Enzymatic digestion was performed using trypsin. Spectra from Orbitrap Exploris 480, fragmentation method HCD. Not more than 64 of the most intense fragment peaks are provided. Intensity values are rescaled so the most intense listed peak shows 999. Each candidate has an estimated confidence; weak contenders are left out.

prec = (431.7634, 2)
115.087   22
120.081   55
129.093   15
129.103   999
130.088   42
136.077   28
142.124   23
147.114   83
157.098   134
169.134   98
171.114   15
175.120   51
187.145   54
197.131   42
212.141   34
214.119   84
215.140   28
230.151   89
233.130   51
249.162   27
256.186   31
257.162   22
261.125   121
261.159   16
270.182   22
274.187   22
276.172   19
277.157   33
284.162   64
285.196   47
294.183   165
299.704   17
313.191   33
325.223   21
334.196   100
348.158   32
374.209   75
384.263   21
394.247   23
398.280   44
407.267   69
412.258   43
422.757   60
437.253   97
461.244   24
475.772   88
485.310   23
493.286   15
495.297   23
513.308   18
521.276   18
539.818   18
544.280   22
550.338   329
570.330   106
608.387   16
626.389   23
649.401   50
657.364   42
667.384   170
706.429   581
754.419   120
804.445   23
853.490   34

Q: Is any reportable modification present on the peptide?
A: Modifications to report: none.

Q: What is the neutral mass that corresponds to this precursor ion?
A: By the relation M = (m/z − 1.00728) × 2, M is 861.512 Da.

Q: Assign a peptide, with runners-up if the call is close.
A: GVGVLYVR (99%)

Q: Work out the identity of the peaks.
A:
| m/z | ion |
|---|---|
| 175.12 | y1 +R |
| 274.19 | y2 +V |
| 437.25 | y3 +Y |
| 550.34 | y4 +L |
| 649.40 | y5 +V |
| 706.43 | y6 +G |
| 157.10 | b2 +GV |
| 214.12 | b3 +G |
| 313.19 | b4 +V |
| 257.16 | y2-NH3 |
| 129.10 | a2 |
| 422.76 | precursor-H2O 2+ |
| 249.16 | LY-CO internal |
| 270.18 | GVL internal |
| 277.16 | LY internal |
| 136.08 | imm(Y) |
Further peaks fit a co-eluting peptide: ITKPVSPYIFK, charge 3, m/z 431.59; its peaks: y1 147.11, b2 215.14, y2 294.18, y3 407.27, y4 570.33, b6 626.39, y5 667.38, y6 754.42, y7 853.49